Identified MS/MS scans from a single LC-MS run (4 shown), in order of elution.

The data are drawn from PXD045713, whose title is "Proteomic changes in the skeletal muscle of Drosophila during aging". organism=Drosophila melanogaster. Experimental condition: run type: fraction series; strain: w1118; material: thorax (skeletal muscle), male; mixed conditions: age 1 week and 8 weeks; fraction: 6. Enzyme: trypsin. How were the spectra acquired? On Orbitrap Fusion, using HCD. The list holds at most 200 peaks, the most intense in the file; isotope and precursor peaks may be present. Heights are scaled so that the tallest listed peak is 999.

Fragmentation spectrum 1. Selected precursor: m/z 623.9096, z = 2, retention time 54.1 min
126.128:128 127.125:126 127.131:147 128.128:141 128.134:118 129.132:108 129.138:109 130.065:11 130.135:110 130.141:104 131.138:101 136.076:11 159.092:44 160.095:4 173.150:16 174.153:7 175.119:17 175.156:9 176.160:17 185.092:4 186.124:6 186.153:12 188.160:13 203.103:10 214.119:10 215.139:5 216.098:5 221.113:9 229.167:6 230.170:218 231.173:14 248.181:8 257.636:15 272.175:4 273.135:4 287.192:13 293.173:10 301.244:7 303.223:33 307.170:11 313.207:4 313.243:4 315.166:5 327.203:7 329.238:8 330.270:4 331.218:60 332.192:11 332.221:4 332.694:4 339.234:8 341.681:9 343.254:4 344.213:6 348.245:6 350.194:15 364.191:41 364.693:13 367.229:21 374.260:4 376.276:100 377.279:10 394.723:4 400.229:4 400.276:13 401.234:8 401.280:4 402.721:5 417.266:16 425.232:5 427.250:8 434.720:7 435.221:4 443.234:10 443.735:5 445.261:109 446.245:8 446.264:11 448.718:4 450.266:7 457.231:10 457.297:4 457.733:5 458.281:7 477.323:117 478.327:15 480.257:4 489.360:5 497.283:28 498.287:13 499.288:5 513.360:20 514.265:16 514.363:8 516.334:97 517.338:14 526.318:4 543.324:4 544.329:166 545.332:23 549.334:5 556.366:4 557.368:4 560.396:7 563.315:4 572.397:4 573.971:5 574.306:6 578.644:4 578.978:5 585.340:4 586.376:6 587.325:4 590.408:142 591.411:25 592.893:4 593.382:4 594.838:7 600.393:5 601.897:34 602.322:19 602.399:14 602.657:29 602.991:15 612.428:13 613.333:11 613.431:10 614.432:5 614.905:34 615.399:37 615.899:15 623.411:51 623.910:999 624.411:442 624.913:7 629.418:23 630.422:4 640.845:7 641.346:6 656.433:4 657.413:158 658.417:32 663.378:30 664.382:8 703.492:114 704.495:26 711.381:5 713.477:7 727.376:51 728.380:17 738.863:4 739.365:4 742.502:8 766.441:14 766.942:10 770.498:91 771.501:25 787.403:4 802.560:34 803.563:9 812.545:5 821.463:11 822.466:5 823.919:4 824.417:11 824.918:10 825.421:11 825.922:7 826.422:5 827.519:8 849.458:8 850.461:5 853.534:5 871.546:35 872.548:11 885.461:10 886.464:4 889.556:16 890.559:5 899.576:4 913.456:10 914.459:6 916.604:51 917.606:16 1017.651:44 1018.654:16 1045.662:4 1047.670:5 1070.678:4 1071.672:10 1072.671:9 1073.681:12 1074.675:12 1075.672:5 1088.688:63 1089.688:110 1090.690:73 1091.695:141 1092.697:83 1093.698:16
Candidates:
#1 (tmt)-TNVILTK(tmt), probability 0.99
Calculated mass: 1245.8062 Da | Mass error: -1.3 ppm | Measured neutral mass: 1245.805 Da
Fragment assignments:
tag reporter: 126.128
tag reporter: 127.125
tag reporter: 127.131
tag reporter: 128.128
tag reporter: 128.134
tag reporter: 129.132
tag reporter: 129.138
tag reporter: 130.135
tag reporter: 130.141
tag reporter: 131.138
internal-NV-CO: 186.124
internal-NV: 214.119
internal-LT: 215.139
intact tag: 230.170
intact tag iso1: 231.173
a1: 303.223
internal-NVI: 327.203
b1: 331.218
b1 iso1: 332.221
y1: 376.276
y1 iso1: 377.279
a2: 417.266
b2-H2O: 427.250
b2: 445.261
b2 iso1: 446.264
y2: 477.323
y2 iso1: 478.327
a3: 516.334
a3 iso1: 517.338
b3-H2O: 526.318
b3: 544.329
b3 iso1: 545.332
y3-H2O: 572.397
y3: 590.408
y3 iso1: 591.411
p-H2O++: 614.905
p-NH3++: 615.399
p-NH3++ iso1: 615.899
p++: 623.910
p++ iso1: 624.411
p++ iso2: 624.913
a4: 629.418
a4 iso1: 630.422
b4: 657.413
b4 iso1: 658.417
y4: 703.492
y4 iso1: 704.495
a5: 742.502
b5: 770.498
b5 iso1: 771.501
y5: 802.560
y5 iso1: 803.563
b6-H2O: 853.534
b6: 871.546
b6 iso1: 872.548
y6-NH3: 899.576
y6: 916.604
y6 iso1: 917.606

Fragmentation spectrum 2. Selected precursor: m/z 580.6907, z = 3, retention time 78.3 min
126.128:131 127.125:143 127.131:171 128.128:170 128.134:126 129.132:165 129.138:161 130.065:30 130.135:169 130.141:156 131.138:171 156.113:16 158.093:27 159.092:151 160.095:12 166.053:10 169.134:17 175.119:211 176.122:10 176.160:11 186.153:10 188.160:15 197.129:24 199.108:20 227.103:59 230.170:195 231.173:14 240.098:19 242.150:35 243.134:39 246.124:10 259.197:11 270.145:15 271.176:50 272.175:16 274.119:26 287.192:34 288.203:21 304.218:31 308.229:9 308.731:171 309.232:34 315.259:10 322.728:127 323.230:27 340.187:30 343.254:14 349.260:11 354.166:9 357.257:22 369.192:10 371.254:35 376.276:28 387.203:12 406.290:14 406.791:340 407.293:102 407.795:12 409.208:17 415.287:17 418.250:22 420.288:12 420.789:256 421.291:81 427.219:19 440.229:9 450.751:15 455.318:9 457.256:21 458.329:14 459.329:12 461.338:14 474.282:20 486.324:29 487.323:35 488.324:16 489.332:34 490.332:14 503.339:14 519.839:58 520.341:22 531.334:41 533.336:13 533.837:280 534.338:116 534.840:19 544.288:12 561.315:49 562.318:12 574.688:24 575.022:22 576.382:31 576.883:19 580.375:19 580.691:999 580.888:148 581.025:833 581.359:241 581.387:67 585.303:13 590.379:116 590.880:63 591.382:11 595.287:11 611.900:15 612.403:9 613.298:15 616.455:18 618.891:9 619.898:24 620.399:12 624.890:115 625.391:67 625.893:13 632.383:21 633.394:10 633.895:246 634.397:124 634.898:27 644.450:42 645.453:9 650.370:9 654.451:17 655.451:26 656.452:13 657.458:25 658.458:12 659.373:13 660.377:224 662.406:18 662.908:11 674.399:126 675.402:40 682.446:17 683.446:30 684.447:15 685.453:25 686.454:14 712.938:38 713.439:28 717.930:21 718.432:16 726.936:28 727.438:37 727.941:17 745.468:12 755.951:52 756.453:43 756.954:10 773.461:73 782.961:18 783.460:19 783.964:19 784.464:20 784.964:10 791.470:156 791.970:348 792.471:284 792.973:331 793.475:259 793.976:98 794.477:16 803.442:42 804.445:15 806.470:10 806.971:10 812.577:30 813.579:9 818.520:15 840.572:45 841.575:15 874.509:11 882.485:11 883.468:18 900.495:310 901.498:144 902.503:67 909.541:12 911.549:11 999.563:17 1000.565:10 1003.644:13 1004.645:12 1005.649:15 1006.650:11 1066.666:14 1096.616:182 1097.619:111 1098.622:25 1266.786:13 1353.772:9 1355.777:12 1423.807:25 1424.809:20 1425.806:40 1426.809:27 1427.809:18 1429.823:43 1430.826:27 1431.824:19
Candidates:
#1 (tmt)-GK(tmt)PVPEISWIR, probability 0.99
Calculated mass: 1739.0500 Da | Mass error: +0.2 ppm | Measured neutral mass: 1739.050 Da
Fragment assignments:
tag reporter: 126.128
tag reporter: 127.125
tag reporter: 127.131
tag reporter: 128.128
tag reporter: 128.134
tag reporter: 129.132
tag reporter: 129.138
tag reporter: 130.135
tag reporter: 130.141
tag reporter: 131.138
y1-NH3: 158.093
W immonium: 159.092
W immonium iso1: 160.095
internal-PV-CO: 169.134
y1: 175.119
y1 iso1: 176.122
internal-PV: 197.129
internal-PE-CO: 199.108
internal-PE: 227.103
intact tag: 230.170
intact tag iso1: 231.173
internal-EI: 243.134
internal-SW-CO: 246.124
a1: 259.197
y2-NH3: 271.176
internal-SW: 274.119
b1: 287.192
y2: 288.203
b2++: 322.728
b2++ iso1: 323.230
internal-PEI: 340.187
internal-ISW-H2O: 369.192
b3++: 371.254
internal-ISW: 387.203
b4++: 420.789
b4++ iso1: 421.291
internal-PEIS: 427.219
y7++: 450.751
internal-K(tmt)P: 455.318
y3-NH3: 457.256
y3: 474.282
b6++: 533.837
b6++ iso1: 534.338
b6++ iso2: 534.840
y4-NH3: 544.288
y4: 561.315
y4 iso1: 562.318
p-H2O+++: 574.688
p-H2O+++ iso1: 575.022
p+++: 580.691
p+++ iso1: 581.025
p+++ iso2: 581.359
b7++: 590.379
b7++ iso1: 590.880
b7++ iso2: 591.382
internal-PEISW: 613.298
a2: 616.455
b8-H2O++: 624.890
b8-H2O++ iso1: 625.391
b8-H2O++ iso2: 625.893
b8++: 633.895
b8++ iso1: 634.397
b8++ iso2: 634.898
b2: 644.450
b2 iso1: 645.453
y5: 674.399
y5 iso1: 675.402
b9-H2O++: 717.930
b9-H2O++ iso1: 718.432
b9++: 726.936
y10++: 727.438
y10++ iso1: 727.941
y6: 803.442
y6 iso1: 804.445
a4: 812.577
a4 iso1: 813.579
b4: 840.572
b4 iso1: 841.575
y7-H2O: 882.485
y7-NH3: 883.468
y7: 900.495
y7 iso1: 901.498
y7 iso2: 902.503
y8: 999.563
y8 iso1: 1000.565
b6: 1066.666
y9: 1096.616
y9 iso1: 1097.619
y9 iso2: 1098.622
b8: 1266.786

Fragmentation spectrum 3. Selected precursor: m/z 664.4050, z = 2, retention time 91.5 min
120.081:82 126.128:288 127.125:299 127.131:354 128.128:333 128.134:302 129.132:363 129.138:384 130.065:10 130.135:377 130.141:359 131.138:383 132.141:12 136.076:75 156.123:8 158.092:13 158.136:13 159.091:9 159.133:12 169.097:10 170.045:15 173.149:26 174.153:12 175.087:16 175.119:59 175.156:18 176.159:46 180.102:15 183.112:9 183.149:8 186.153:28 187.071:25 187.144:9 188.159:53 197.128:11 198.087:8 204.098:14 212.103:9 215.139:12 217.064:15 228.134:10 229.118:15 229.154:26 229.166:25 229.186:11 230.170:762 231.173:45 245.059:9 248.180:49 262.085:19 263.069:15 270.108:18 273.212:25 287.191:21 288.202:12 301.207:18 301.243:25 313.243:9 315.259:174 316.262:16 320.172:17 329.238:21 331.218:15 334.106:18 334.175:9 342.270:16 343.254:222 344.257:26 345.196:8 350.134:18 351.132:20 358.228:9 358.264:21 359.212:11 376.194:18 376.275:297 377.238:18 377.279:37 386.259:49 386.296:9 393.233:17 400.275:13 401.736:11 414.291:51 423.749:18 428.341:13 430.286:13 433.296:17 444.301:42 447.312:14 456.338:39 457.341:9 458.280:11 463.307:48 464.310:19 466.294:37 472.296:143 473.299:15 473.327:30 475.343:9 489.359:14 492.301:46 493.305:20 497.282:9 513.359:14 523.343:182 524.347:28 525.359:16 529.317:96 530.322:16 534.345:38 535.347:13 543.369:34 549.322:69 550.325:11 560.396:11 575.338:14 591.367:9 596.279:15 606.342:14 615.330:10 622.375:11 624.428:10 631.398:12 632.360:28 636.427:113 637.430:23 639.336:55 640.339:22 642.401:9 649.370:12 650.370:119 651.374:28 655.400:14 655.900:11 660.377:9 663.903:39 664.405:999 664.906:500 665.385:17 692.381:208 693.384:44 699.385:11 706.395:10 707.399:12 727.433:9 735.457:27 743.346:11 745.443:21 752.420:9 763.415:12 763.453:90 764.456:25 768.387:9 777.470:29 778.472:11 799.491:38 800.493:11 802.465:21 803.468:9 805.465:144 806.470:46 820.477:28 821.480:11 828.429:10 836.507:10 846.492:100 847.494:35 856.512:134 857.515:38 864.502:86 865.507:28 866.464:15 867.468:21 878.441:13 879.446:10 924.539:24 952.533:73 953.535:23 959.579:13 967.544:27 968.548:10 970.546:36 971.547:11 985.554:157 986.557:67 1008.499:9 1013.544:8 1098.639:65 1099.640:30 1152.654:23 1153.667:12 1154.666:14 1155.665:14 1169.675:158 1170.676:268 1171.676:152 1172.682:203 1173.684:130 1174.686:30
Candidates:
#1 (tmt)-IEGYLFK(tmt), probability 0.99
Calculated mass: 1326.7953 Da | Mass error: +0.1 ppm | Measured neutral mass: 1326.795 Da
Fragment assignments:
F immonium: 120.081
tag reporter: 126.128
tag reporter: 127.125
tag reporter: 127.131
tag reporter: 128.128
tag reporter: 128.134
tag reporter: 129.132
tag reporter: 129.138
tag reporter: 130.135
tag reporter: 130.141
tag reporter: 131.138
tag reporter iso1: 132.141
Y immonium: 136.076
intact tag: 230.170
intact tag iso1: 231.173
a1: 315.259
a1 iso1: 316.262
internal-GYL: 334.175
b1: 343.254
b1 iso1: 344.257
internal-EGY: 350.134
y1-H2O: 358.264
y1: 376.275
y1 iso1: 377.279
a2: 444.301
b2: 472.296
b2 iso1: 473.299
y2: 523.343
y2 iso1: 524.347
b3: 529.317
b3 iso1: 530.322
y3: 636.427
y3 iso1: 637.430
p-H2O++: 655.400
p-H2O++ iso1: 655.900
p++: 664.405
p++ iso1: 664.906
b4: 692.381
b4 iso1: 693.384
a5: 777.470
a5 iso1: 778.472
y4: 799.491
y4 iso1: 800.493
b5: 805.465
b5 iso1: 806.470
y5: 856.512
y5 iso1: 857.515
a6: 924.539
b6: 952.533
b6 iso1: 953.535
y6-H2O: 967.544
y6-H2O iso1: 968.548
y6: 985.554
y6 iso1: 986.557

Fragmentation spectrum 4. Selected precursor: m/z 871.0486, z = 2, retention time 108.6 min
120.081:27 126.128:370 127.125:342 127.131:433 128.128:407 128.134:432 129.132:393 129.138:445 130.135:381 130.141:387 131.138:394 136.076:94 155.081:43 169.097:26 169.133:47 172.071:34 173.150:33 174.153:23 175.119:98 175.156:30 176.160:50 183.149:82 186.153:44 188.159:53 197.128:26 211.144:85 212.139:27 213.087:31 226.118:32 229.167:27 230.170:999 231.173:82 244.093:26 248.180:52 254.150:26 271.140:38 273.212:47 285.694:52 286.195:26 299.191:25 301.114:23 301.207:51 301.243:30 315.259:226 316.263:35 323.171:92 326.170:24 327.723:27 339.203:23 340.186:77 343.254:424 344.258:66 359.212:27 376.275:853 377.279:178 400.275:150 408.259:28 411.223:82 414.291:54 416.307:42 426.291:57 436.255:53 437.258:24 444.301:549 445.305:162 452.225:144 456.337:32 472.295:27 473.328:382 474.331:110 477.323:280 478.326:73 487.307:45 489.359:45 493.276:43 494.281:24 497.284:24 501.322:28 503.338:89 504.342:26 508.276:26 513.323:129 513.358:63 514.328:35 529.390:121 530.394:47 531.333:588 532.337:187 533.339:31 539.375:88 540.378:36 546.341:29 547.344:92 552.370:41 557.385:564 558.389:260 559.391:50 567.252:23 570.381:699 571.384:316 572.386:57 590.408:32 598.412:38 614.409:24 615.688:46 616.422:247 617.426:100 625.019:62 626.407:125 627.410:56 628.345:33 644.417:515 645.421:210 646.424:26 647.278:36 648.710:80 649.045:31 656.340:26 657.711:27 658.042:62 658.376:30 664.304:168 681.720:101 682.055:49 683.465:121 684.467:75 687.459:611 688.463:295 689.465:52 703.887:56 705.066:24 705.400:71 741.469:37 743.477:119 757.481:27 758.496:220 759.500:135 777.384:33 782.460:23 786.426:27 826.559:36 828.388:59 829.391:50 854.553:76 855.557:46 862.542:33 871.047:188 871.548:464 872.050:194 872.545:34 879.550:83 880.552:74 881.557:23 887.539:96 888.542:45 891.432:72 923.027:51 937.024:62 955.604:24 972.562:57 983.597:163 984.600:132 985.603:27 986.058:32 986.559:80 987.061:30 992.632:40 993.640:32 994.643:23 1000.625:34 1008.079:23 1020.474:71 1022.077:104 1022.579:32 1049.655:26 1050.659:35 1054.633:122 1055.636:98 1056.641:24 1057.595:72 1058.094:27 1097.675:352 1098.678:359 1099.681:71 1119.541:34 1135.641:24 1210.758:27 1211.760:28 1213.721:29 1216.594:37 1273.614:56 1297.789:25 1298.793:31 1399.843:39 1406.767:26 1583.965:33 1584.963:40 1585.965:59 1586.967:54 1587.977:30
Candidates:
#1 (tmt)-LTSLPLEAPITK(tmt), probability 0.99
Calculated mass: 1740.0803 Da | Mass error: +1.4 ppm | Measured neutral mass: 1740.083 Da
Fragment assignments:
tag reporter: 126.128
tag reporter: 127.125
tag reporter: 127.131
tag reporter: 128.128
tag reporter: 128.134
tag reporter: 129.132
tag reporter: 129.138
tag reporter: 130.135
tag reporter: 130.141
tag reporter: 131.138
internal-AP: 169.097
internal-LP-CO: 183.149
internal-LP: 211.144
intact tag: 230.170
intact tag iso1: 231.173
a1: 315.259
a1 iso1: 316.263
internal-PLE: 340.186
b1: 343.254
b1 iso1: 344.258
y1: 376.275
y1 iso1: 377.279
internal-PLEA: 411.223
a2: 416.307
b2-H2O: 426.291
b2: 444.301
b2 iso1: 445.305
y2: 477.323
y2 iso1: 478.326
a3: 503.338
a3 iso1: 504.342
internal-PLEAP: 508.276
b3-H2O: 513.323
b3-H2O iso1: 514.328
b3: 531.333
b3 iso1: 532.337
b3 iso2: 533.339
y3: 590.408
a4: 616.422
a4 iso1: 617.426
b4-H2O: 626.407
b4-H2O iso1: 627.410
b4: 644.417
b4 iso1: 645.421
b4 iso2: 646.424
y4: 687.459
y4 iso1: 688.463
y4 iso2: 689.465
b5: 741.469
y5: 758.496
y5 iso1: 759.500
a6: 826.559
b6: 854.553
b6 iso1: 855.557
p++: 871.047
y6: 887.539
y6 iso1: 888.542
a7: 955.604
b7: 983.597
b7 iso1: 984.600
b7 iso2: 985.603
y7: 1000.625
b8: 1054.633
b8 iso1: 1055.636
b8 iso2: 1056.641
y8: 1097.675
y8 iso1: 1098.678
y8 iso2: 1099.681
y9: 1210.758
y9 iso1: 1211.760
y10: 1297.789
y10 iso1: 1298.793